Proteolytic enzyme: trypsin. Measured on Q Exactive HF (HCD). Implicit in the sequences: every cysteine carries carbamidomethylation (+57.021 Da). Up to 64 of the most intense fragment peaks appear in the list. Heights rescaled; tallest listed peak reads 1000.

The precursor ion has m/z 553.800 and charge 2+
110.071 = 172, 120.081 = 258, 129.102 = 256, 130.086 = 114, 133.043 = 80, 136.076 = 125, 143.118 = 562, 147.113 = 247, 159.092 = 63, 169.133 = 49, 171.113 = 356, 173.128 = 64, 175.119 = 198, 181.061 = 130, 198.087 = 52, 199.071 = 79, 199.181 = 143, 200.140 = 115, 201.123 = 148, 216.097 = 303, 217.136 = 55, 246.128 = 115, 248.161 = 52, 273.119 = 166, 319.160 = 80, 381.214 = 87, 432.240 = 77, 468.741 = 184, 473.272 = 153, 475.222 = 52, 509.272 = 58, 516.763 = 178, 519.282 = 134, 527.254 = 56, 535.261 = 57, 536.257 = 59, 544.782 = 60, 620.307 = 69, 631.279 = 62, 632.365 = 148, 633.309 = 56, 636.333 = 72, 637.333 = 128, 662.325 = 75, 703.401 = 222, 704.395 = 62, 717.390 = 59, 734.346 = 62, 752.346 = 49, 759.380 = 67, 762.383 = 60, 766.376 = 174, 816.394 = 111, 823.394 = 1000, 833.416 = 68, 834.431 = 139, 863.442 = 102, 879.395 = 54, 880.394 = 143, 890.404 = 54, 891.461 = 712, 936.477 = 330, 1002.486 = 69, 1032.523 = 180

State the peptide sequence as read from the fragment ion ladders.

Precursor m/z = 553.800, charge = 2+, neutral mass = 1105.585 Da.

Starting from water plus a proton (19.018), the y series reads from the C-terminus:
y1 147.113: +128.095 = K
y3 381.214: +234.101 = a gap that fits A + Y, or F + S, or H + P (order open)
y4 509.272: +128.058 = Q
y5 637.333: +128.061 = Q
y6 766.376: +129.043 = E
y7 823.394: +57.018 = G
y8 936.477: +113.083 = L/I
MH+ exceeds the last y ion by 170.12, corresponding to a gap that fits A + V, or G + L/I (order open)

These steps get as far as [gap 170.12]LGEQQ[gap 234.101]K, leaving the gaps open. Leu and Ile weigh the same, so both are written L.

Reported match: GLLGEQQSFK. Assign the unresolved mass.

170.12 Da is GL, whose residues add up to 170.106.
234.101 Da is SF, whose residues add up to 234.100.
Calculated mass 1105.577 Da; observed 1105.585 Da.

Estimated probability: 90%
Fragment assignments: immonium F = 120.08, y1-H2O = 129.10, y1-NH3 = 130.09, a2 = 143.12, y1 = 147.11, b2 = 171.11, internal-QS-H2O = 198.09, internal-QS = 216.10, y3 = 381.21, y8 2+ = 468.74, y4 = 509.27, y5-NH3 = 620.31, y5 = 637.33, y6 = 766.38, y7 = 823.39, y8 = 936.48